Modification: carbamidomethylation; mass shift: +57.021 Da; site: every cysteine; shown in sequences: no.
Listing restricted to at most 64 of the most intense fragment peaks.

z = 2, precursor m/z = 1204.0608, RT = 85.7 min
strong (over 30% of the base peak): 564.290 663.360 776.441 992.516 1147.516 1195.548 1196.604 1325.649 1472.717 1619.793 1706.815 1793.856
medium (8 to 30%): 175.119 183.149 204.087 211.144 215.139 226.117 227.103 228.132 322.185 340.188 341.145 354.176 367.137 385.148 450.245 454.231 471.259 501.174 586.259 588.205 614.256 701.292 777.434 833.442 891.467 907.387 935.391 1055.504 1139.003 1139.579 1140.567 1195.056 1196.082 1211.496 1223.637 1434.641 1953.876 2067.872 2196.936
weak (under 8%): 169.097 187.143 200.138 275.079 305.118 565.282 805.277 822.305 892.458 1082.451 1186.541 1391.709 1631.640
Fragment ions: y1 (175.119); y2 (322.185); y3 (450.245); y4 (564.290); y5 (663.360); y6 (776.441); y7 (891.467); y8 (992.516); y9 (1139.579); y10 (1196.604); y11 (1325.649); y12 (1472.717); y13 (1619.793); y14 (1706.815); y15 (1793.856); y16 (1953.876); y18 (2196.936); y19^2 (1147.516); b2 (211.144); b3 (340.188); b4 (454.231); b5 (614.256); b6 (701.292); b8 (935.391); b9 (1082.451); b10 (1211.496); y19-17^2 (1139.003); a2 (183.149); precursor-18^2 (1195.056); precursor-17^2 (1195.548); internal PE (227.103); internal NC (275.079); internal PEN (341.145); internal PENC (501.174); internal PENCS (588.205)
Interpretation: LPENCSSFFEGFTDLVNQFR - almost certain, 99%
Mass error: +5.0 ppm | Share of listed intensity explained: 79% | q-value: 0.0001 | Residues the ladder does not order: none

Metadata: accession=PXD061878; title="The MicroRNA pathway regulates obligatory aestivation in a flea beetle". Species of origin: Psylliodes chrysocephalus. Sample conditions: material: whole body, adult females (pool of 4). The protein sample was treated with trypsin for digestion. Instrument used: Q Exactive. Fragmentation used: HCD.